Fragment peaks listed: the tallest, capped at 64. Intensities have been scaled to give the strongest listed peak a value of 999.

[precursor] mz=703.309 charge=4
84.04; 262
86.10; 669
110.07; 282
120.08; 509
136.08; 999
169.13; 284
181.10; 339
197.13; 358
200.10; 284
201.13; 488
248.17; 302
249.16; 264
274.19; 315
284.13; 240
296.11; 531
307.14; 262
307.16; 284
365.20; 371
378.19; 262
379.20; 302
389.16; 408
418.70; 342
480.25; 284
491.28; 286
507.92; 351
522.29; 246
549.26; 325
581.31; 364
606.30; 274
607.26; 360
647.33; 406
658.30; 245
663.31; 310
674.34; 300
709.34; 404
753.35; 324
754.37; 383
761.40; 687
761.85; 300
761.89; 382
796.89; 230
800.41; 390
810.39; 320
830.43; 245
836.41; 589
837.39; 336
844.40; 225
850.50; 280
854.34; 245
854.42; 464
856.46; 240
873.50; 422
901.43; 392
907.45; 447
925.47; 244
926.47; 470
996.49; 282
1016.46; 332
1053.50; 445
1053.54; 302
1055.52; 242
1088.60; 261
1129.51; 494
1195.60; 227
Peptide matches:
#1 VEC(cam)YDYDNDGSHDLIGTFQTTMTK: 60%
Observed mass: 2809.207 Da
Annotated peaks: 379.20 -> y3; 480.25 -> y4; 581.31 -> y5; 709.34 -> y6; 389.16 -> b3; 181.10 -> y3-H2O^2; 996.49 -> y9-H2O; 810.39 -> y15-NH3^2; 84.04 -> imm. E-H2O; 86.10 -> imm. L/I; 110.07 -> imm. H; 120.08 -> imm. F; 136.08 -> imm. Y

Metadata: The specimen is from Homo sapiens. The enzyme used for digestion was trypsin. Source instrument: TripleTOF 5600.